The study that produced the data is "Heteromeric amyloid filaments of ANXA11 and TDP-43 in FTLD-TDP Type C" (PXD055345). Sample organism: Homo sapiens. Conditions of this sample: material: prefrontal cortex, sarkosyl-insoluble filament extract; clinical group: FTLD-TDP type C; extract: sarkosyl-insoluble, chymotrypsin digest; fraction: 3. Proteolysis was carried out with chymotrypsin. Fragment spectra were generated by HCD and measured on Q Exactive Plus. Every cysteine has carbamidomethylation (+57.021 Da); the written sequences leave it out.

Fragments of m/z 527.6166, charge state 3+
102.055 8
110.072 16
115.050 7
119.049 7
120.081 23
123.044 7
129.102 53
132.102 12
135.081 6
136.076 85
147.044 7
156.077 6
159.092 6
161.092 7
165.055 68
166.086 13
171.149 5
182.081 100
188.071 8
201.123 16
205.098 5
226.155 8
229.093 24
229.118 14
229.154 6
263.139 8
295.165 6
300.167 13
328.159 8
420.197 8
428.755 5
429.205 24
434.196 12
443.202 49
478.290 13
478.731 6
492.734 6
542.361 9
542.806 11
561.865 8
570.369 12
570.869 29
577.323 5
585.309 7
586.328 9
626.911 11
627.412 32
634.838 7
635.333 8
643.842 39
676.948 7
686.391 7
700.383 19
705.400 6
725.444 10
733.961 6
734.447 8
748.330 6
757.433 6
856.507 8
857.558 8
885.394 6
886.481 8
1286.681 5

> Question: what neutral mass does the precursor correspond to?
Neutral mass: 1579.828 Da; formula: (m/z − 1.00728) × 3.

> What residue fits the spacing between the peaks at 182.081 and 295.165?
A residue mass of 113.084, that of leucine or isoleucine (L/I), matches the observed gap of 113.084.

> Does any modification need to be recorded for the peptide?
None.

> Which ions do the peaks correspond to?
[(102.055, "E immonium"), (129.102, "b2++"), (136.076, "Y immonium"), (159.092, "W immonium"), (182.081, "y1"), (295.165, "y2"), (428.755, "b7++"), (478.290, "b8++"), (542.806, "b9++"), (577.323, "b10-H2O++"), (586.328, "b10++"), (634.838, "b11-H2O++"), (635.333, "b11-NH3++"), (643.842, "b11++"), (700.383, "b12++"), (757.433, "b6"), (856.507, "b7"), (1286.681, "b11")]

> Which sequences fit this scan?
  KKKGWEVVESDLY (0.99)